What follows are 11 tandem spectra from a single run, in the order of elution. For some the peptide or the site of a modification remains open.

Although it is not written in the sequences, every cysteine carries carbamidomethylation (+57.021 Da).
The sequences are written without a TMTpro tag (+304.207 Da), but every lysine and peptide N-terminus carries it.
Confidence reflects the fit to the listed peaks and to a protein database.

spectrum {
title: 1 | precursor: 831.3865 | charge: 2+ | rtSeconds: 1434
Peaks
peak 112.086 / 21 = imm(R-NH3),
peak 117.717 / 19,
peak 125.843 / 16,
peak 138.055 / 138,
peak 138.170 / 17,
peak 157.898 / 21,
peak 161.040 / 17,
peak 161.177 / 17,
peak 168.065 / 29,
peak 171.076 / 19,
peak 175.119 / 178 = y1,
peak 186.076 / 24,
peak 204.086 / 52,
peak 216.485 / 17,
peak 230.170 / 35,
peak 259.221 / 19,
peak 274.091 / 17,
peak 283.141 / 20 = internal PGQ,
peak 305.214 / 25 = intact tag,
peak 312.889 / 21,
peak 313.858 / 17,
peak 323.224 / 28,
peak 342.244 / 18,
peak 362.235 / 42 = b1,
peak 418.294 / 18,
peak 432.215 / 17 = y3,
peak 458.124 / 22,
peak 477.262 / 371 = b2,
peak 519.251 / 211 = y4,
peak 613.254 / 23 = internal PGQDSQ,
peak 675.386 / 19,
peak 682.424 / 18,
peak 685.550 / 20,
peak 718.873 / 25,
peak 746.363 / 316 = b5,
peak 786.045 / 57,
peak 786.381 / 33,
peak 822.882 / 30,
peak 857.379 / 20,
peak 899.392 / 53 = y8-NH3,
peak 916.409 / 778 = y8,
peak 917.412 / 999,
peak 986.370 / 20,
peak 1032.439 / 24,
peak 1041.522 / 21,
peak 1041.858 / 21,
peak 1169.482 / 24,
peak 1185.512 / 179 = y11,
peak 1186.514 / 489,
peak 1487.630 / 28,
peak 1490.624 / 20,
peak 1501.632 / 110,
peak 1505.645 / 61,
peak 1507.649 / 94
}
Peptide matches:
* GDPGN(+0.98)PGQDSQER	95%
Elemental formula: C60[13C]7H105N19[15N]2O28
Theoretical neutral mass: 1660.7613 Da
Matched intensity: 45%

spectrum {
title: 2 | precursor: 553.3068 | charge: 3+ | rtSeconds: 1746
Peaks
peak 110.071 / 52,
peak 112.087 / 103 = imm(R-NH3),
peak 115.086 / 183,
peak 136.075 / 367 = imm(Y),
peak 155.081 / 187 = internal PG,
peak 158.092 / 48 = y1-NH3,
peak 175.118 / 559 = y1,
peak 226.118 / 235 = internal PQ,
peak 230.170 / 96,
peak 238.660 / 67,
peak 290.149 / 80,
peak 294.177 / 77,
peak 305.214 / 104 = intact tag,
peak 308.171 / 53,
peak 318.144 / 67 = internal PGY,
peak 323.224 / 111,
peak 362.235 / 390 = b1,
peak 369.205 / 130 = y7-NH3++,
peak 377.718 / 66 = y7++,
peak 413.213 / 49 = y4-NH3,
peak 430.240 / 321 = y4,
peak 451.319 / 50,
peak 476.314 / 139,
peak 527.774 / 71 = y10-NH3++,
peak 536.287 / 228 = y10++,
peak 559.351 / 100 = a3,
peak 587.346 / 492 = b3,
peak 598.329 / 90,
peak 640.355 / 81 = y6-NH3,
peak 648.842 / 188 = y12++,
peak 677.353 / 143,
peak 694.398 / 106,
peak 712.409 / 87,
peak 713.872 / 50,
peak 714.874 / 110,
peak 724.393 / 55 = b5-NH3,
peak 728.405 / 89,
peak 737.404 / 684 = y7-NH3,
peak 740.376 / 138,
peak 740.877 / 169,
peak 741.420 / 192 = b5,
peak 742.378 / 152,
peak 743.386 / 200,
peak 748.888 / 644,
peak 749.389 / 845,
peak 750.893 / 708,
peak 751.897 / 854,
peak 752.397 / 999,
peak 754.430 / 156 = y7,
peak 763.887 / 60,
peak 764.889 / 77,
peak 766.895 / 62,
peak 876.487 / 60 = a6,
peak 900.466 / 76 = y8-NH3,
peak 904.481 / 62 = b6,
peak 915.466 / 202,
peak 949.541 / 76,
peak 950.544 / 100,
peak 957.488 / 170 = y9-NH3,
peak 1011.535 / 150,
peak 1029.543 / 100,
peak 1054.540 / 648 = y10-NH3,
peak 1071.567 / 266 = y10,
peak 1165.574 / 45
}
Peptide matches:
* GPQPGYPARPSAR	99%
Elemental formula: C67[13C]7H117N21[15N]2O20
Theoretical neutral mass: 1656.9021 Da
Matched intensity: 46%

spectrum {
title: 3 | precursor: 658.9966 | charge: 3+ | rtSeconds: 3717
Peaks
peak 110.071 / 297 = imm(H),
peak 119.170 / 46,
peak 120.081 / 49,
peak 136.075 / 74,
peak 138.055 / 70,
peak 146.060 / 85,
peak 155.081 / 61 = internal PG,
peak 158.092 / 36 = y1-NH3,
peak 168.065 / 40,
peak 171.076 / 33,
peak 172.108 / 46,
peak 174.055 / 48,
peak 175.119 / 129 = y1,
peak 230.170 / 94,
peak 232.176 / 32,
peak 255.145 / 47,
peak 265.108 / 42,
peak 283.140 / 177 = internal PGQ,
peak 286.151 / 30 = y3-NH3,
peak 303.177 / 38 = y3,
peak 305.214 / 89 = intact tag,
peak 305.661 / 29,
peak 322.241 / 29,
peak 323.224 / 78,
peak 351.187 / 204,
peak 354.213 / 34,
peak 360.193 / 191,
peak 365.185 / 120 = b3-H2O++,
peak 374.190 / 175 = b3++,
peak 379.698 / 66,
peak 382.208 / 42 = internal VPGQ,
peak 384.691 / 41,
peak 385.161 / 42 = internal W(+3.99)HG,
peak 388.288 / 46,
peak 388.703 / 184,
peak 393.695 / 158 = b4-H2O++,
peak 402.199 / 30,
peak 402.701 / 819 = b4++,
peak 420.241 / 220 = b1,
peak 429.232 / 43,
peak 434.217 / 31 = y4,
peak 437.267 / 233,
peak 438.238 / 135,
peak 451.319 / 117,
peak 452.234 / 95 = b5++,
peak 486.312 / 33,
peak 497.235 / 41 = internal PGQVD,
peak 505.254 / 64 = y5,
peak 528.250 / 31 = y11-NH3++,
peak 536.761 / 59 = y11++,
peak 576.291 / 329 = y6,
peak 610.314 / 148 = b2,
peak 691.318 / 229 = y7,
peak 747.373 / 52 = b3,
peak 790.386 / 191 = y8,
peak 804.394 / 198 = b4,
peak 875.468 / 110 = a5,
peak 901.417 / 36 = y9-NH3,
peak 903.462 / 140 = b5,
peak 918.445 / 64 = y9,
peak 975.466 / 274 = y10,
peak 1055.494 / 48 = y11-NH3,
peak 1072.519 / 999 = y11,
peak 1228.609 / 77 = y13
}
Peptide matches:
* DW(+3.99)HGVPGQVDAAMAGR	90%
Elemental formula: C78[13C]7H132N24[15N]2O26S
Theoretical neutral mass: 1973.9702 Da
Matched intensity: 72%

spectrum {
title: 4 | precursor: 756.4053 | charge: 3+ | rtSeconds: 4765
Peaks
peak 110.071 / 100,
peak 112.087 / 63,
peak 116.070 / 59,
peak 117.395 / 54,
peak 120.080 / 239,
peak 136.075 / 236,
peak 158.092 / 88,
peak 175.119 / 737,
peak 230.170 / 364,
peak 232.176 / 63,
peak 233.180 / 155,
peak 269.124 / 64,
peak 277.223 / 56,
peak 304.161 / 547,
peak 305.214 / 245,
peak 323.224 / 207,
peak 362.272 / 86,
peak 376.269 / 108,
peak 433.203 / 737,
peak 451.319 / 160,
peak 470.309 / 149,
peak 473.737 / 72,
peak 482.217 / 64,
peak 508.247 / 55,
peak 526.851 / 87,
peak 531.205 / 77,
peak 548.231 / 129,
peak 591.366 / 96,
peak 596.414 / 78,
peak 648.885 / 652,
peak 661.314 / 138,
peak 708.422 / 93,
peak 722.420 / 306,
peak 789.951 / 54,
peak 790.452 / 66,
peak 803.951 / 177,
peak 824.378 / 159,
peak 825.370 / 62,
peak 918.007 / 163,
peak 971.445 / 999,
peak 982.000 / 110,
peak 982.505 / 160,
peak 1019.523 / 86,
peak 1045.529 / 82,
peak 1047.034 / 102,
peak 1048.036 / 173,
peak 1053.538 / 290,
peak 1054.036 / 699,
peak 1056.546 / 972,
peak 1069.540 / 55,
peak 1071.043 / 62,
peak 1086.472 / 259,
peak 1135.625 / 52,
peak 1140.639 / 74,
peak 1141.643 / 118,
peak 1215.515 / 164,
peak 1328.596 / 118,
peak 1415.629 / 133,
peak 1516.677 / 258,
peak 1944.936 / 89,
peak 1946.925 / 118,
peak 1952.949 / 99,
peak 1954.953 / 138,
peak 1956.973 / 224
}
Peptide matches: unknown

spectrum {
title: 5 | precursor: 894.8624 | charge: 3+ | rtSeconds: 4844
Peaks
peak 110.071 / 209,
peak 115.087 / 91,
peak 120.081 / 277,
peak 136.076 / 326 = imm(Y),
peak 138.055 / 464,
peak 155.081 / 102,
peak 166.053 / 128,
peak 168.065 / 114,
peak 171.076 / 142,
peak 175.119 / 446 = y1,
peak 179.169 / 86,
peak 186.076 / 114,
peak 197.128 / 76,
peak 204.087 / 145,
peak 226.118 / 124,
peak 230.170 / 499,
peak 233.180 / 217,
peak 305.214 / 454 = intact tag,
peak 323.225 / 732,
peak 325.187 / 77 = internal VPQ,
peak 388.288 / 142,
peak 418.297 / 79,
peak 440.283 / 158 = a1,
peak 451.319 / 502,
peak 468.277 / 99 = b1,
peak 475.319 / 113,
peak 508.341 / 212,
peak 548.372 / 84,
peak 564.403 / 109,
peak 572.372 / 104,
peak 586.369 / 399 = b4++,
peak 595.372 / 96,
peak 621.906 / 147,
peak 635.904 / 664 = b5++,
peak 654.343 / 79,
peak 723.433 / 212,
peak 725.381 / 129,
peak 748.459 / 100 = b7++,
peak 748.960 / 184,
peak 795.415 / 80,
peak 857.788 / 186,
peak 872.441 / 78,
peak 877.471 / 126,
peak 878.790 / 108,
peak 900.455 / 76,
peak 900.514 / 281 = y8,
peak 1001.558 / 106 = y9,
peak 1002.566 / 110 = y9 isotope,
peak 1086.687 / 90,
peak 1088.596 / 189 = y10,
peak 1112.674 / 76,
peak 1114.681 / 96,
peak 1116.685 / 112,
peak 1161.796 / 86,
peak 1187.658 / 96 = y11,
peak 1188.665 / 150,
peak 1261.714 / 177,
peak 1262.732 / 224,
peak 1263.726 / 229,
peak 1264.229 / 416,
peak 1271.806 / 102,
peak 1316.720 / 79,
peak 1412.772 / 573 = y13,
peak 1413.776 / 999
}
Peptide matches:
* YTR(+14.02)KVPQVSTPTLVEVSR	40%

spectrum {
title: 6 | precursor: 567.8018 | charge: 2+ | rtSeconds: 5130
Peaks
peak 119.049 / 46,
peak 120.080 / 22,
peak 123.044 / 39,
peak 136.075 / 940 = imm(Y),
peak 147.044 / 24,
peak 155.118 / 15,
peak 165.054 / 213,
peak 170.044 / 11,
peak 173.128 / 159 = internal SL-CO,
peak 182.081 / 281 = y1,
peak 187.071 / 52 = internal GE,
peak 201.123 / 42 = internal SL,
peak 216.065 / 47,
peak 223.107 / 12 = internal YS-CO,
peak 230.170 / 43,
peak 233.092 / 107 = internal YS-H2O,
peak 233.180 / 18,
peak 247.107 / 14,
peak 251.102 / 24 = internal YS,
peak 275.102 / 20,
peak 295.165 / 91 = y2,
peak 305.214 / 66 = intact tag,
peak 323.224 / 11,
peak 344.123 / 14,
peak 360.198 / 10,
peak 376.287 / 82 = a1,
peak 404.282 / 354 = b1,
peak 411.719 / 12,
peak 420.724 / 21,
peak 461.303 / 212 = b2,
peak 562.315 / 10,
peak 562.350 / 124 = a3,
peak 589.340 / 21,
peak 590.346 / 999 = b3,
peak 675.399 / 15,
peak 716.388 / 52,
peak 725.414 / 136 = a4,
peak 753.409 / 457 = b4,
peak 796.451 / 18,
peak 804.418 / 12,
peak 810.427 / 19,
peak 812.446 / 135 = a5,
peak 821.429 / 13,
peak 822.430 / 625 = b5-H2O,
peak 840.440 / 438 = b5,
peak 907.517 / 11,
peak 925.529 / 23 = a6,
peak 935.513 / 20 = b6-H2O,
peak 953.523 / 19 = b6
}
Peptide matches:
* VGEYSLY	99%
Elemental formula: C47[13C]7H80N8[15N]2O16
Theoretical neutral mass: 1133.5929 Da
Matched intensity: 88%

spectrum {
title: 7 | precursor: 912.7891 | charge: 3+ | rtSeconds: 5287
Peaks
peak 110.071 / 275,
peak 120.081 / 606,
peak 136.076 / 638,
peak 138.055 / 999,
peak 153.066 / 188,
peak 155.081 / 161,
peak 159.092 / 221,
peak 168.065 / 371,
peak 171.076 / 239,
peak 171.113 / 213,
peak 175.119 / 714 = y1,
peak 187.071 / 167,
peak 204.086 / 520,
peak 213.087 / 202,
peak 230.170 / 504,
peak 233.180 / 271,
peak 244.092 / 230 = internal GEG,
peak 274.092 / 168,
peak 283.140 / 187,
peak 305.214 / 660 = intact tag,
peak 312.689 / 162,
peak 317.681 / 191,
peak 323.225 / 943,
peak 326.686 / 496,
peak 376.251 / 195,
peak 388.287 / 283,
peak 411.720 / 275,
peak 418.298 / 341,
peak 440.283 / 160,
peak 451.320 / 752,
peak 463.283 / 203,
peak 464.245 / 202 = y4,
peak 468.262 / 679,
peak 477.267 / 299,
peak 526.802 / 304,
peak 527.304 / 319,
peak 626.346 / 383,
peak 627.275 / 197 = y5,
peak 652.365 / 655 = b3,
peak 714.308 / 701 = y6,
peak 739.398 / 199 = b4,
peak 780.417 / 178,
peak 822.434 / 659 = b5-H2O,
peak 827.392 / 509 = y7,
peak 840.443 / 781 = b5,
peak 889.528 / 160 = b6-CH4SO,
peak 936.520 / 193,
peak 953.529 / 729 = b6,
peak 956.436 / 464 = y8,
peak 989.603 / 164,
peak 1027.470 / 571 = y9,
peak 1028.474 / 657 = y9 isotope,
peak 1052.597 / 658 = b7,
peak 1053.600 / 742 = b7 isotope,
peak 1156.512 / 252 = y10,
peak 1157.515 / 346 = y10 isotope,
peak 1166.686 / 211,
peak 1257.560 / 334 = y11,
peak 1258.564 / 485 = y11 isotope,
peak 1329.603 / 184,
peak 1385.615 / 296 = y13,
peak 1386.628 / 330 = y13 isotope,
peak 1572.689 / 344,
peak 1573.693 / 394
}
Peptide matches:
* M(+15.99)TVSTLVLGEGATEAEISM(+31.99)TSTR	90%
Elemental formula: C106[13C]7H195N27[15N]2O44S2
Theoretical neutral mass: 2735.3530 Da
Matched intensity: 46%

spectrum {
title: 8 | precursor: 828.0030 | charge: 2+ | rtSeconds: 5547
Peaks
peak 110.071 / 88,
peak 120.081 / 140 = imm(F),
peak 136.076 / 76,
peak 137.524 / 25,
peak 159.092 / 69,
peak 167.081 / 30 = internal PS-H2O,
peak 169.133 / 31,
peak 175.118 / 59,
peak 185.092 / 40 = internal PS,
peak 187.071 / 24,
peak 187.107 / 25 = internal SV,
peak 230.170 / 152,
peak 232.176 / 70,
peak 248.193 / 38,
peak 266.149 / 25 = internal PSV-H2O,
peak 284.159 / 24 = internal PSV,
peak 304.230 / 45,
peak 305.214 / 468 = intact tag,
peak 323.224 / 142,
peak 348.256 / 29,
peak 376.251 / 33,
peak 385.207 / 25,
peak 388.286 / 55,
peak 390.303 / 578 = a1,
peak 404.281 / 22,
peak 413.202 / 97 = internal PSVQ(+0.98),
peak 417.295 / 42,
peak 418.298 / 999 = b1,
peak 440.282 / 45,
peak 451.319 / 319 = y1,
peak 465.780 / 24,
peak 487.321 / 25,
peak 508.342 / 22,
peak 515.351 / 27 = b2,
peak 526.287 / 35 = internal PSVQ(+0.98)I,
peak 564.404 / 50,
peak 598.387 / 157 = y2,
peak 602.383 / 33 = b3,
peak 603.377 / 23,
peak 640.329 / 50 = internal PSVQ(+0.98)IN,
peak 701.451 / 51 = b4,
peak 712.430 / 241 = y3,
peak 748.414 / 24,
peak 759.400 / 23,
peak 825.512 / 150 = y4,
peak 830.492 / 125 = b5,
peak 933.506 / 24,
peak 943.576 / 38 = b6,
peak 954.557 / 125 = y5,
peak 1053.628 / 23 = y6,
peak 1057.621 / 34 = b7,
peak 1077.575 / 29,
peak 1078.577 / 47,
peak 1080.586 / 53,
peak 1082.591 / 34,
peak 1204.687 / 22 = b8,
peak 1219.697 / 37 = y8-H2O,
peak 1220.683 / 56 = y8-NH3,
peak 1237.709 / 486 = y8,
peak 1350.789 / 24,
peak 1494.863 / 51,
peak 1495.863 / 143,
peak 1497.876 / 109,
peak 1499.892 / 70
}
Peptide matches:
* IPSVQ(+0.98)INFK	99%
Elemental formula: C65[13C]14H129N13[15N]4O20
Theoretical neutral mass: 1653.9951 Da
Matched intensity: 71%

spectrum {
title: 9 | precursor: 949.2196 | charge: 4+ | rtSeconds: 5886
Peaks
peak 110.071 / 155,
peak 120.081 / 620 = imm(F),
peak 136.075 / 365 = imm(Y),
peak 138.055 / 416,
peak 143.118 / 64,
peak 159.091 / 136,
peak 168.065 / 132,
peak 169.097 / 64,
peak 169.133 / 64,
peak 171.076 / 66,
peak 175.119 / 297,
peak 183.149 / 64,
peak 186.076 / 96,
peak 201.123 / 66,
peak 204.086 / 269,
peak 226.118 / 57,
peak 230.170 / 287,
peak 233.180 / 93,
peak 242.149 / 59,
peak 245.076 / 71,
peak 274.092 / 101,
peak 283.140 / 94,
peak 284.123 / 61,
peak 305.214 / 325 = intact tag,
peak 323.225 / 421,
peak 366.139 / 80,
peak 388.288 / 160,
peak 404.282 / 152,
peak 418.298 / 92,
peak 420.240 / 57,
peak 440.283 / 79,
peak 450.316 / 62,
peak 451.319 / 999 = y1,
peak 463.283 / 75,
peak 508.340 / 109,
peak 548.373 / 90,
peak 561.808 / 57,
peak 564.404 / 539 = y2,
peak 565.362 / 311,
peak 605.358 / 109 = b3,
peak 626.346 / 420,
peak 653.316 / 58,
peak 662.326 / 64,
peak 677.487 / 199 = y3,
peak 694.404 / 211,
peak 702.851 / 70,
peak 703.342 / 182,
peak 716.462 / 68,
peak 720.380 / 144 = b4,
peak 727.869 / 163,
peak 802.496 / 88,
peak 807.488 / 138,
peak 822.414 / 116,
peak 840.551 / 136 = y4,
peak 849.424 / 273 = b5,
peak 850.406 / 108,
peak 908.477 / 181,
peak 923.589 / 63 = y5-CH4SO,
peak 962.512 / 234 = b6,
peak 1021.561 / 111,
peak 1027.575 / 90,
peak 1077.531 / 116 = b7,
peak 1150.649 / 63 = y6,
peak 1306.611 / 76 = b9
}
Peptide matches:
* NSVDELN(+0.98)NN(+0.98)VEAVSQTSSSSFQYM(+15.99)YLLK	30%
* NSVDELN(+0.98)N(+0.98)NVEAVSQTSSSSFQYM(+15.99)YLLK	30%
* NSVDELN(+0.98)NNVEAVSQ(+0.98)TSSSSFQYM(+15.99)YLLK	10%
* NSVDELN(+0.98)NNVEAVSQTSSSSFQ(+0.98)YM(+15.99)YLLK	5%

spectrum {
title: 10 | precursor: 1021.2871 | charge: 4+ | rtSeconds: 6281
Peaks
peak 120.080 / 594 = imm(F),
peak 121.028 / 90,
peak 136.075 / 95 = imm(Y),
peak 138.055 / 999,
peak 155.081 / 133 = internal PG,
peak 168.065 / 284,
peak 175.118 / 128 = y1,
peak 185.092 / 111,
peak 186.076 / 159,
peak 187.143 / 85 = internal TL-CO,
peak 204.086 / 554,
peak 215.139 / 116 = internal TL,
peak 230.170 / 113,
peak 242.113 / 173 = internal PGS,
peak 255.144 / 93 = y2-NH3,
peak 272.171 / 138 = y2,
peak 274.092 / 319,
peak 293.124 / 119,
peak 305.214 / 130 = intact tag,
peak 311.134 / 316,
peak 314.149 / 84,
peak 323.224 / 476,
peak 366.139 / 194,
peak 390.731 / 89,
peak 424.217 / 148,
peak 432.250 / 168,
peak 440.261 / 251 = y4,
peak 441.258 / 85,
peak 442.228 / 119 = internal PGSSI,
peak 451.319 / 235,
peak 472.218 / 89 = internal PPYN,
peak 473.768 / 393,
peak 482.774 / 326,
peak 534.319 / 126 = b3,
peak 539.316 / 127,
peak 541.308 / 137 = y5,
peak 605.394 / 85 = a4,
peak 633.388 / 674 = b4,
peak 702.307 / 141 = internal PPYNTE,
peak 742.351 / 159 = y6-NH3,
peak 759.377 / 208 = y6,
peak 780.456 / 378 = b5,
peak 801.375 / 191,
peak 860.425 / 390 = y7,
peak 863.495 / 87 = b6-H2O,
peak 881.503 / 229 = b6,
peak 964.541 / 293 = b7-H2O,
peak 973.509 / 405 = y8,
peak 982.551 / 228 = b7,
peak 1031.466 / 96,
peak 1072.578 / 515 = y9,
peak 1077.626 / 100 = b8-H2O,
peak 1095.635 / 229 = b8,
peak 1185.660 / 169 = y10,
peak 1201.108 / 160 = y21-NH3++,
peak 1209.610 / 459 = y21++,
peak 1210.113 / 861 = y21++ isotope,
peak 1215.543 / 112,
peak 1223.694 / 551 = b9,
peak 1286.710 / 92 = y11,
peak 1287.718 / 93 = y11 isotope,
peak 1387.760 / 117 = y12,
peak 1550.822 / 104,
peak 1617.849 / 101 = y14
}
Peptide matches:
* ATGVFTTLQPGSSIPPYNTEVTETTIVITW(+31.99)TPAPR	90%
Elemental formula: C178[13C]7H290N42[15N]2O59
Theoretical neutral mass: 4081.1220 Da
Matched intensity: 61%

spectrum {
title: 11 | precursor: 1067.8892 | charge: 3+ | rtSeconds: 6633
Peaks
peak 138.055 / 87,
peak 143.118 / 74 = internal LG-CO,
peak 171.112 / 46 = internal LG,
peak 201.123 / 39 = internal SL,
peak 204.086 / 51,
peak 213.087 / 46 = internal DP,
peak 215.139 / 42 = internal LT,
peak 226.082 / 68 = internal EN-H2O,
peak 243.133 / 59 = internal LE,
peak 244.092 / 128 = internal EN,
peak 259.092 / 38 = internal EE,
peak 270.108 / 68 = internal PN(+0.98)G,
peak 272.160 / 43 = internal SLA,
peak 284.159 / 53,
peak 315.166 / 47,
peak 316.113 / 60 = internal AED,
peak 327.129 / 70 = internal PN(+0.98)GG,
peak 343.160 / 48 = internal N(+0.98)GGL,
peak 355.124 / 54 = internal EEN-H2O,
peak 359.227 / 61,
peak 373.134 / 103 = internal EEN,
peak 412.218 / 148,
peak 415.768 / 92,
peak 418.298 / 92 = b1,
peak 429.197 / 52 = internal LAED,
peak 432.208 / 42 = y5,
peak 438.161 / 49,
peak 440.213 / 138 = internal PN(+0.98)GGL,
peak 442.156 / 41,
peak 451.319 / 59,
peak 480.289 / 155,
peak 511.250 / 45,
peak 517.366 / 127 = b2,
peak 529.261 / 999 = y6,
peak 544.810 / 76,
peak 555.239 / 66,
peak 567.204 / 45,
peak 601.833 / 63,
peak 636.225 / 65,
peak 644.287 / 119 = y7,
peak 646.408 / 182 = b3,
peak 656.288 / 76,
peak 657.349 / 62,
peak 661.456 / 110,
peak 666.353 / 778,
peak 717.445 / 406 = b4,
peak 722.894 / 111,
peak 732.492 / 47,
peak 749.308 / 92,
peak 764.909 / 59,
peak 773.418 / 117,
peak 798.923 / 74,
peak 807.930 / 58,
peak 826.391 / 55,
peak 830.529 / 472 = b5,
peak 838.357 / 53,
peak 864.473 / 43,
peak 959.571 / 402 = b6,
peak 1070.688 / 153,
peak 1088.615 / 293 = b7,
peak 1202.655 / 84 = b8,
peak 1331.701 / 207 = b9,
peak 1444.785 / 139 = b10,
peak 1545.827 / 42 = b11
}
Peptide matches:
* LVEALEENELTSLAEDLLGLTDPN(+0.98)GGLA	95%
Elemental formula: C133[13C]7H230N30[15N]2O52
Theoretical neutral mass: 3200.6512 Da
Matched intensity: 61%

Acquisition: In terms of species, the sample is from Homo sapiens. The protein sample was treated with trypsin for digestion. Spectra from Orbitrap Exploris 480, fragmentation method HCD.